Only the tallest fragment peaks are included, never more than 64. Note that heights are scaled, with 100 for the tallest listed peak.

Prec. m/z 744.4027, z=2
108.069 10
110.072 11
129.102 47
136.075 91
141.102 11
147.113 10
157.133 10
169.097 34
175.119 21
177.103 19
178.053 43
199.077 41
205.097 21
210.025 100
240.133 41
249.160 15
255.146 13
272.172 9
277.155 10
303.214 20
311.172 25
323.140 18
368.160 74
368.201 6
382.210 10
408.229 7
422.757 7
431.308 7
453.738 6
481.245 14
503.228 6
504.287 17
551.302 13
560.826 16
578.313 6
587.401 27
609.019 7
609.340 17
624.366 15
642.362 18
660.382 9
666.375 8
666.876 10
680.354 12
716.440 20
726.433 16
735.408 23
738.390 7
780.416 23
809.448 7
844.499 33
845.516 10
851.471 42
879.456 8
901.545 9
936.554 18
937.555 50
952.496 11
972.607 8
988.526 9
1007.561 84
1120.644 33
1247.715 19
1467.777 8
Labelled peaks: y1 +K = 147.113 | y2 +R = 303.214 | y3 +K = 431.308 | y5 +GV = 587.401 | y6 +E = 716.440 | y7 +Q = 844.499 | y7++ = 422.757 | y8 +Y = 1007.561 | y8++ = 504.287 | y9 +I = 1120.644 | y9++ = 560.826 | y10++ +Y = 642.362 | b2 +GF = 205.097 | b3 +Y = 368.160 | b4 +I = 481.245 | y1-H2O = 129.102 | a2 = 177.103 | precursor-H2O++ = 735.408 | imm(Y) = 136.075
Candidates, best first:
1. GFYIYQEGVKRK, probability 0.99
Mods: none | Molecular formula: C70H106N18O18 | Monoisotopic mass: 1486.7932 Da | Precursor error: -1.6 ppm | Cleavages seen: 9 of 11 | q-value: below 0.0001 | Protein match: Trifunctional enzyme subunit alpha, mitochondrial (HADHA, P40939) | Precursor neutral mass: 1486.791 Da | Residues the ladder does not order: G1-F2, G8-V9

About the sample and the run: The study covers Homo sapiens and Mus musculus. Digestion: trypsin. The spectra were recorded on Q Exactive.